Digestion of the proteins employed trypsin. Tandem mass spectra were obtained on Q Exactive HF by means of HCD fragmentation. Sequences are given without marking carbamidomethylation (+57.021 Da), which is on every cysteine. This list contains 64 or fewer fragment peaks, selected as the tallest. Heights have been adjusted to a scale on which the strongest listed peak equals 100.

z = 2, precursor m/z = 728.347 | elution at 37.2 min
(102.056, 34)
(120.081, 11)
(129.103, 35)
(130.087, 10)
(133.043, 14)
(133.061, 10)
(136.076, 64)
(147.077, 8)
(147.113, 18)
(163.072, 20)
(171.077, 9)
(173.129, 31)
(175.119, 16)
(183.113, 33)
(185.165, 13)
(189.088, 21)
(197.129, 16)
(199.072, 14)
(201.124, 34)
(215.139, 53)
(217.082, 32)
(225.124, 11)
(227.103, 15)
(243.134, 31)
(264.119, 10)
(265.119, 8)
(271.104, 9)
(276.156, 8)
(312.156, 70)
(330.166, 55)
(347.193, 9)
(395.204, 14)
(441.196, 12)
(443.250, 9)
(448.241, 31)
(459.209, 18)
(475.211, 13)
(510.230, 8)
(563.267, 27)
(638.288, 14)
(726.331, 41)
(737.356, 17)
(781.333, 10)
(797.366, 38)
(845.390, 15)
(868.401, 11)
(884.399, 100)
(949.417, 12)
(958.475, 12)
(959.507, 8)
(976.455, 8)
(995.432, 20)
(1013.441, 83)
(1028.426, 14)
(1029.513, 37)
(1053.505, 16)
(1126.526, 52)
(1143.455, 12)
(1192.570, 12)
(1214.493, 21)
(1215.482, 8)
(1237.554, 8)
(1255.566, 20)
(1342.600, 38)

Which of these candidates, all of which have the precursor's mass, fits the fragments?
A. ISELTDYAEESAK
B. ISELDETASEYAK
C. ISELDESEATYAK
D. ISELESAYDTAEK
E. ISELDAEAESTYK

(D)

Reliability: 99%
Fragment annotation:
* 102.056 = Imm-E
* 129.103 = y1-H2O
* 130.087 = y1-NH3
* 136.076 = Imm-Y
* 147.113 = y1
* 173.129 = a2
* 183.113 = b2-H2O
* 189.088 = int SE-CO
* 199.072 = int SE-H2O
* 201.124 = b2
* 215.139 = int EL-CO
* 217.082 = int SE
* 225.124 = int EL-H2O
* 243.134 = int EL
* 276.156 = y2
* 312.156 = b3-H2O
* 330.166 = b3
* 347.193 = y3
* 443.250 = b4
* 448.241 = y4
* 459.209 = int SELE
* 563.267 = y5
* 726.331 = y6
* 797.366 = y7
* 884.399 = y8
* 995.432 = y9-H2O
* 1013.441 = y9
* 1126.526 = y10
* 1237.554 = y11-H2O
* 1255.566 = y11
* 1342.600 = y12